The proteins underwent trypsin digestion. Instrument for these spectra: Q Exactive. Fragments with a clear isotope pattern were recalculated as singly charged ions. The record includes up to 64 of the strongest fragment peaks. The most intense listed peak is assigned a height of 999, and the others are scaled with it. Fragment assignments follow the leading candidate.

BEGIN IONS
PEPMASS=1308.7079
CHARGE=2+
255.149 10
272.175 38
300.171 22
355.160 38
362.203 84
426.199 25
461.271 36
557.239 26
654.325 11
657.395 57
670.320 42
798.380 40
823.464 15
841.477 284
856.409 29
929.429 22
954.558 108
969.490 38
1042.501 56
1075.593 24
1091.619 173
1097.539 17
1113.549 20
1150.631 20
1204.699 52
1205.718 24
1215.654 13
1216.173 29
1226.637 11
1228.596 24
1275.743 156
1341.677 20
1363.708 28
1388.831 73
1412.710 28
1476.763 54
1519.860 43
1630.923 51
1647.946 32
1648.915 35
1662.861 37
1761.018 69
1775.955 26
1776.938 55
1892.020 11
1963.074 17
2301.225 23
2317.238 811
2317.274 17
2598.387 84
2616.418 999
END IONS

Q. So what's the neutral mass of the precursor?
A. Neutral mass: 2615.401 Da; formula: (m/z − 1.00728) × 2.

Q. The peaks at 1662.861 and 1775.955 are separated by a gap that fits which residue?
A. It works out to 113.094, which fits leucine or isoleucine (L/I) (residue mass 113.084).

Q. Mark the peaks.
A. 272.18 [a2] | 300.17 [b2] | 355.16 [int PAGE] | 362.20 [y3] | 426.20 [int PAGEA] | 461.27 [y4] | 557.24 [int PAGEAM] | 654.33 [b6] | 657.40 [y6] | 823.46 [y8-H2O] | 841.48 [y8] | 856.41 [b8] | 954.56 [y9] | 969.49 [b9] | 1091.62 [y10] | 1097.54 [b10] | 1150.63 [y22-NH3^2+] | 1204.70 [y11] | 1215.65 [y23^2+] | 1226.64 [b23-H2O^2+] | 1228.60 [b11] | 1275.74 [y12] | 1341.68 [b12] | 1388.83 [y13] | 1412.71 [b13] | 1519.86 [y14] | 1630.92 [y15-NH3] | 1647.95 [y15] | 1662.86 [b15] | 1761.02 [y16] | 1775.96 [b16] | 1892.02 [y17] | 1963.07 [y18] | 2317.24 [y22] | 2616.42 [p]

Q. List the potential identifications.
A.
* WLPAGEAMLQMIAIHLPSPVVSQK - almost certain, 99%

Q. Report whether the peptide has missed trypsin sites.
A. None present.

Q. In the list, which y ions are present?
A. y3, y4, y6, y8, y9, y10, y11, y12, y13, y14, y15, y16, y17, y18, y22 and y23.

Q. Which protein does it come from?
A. Tr-type G domain-containing protein (NEMVEDRAFT_v1g162182, A7RSB9), residues 315 to 338.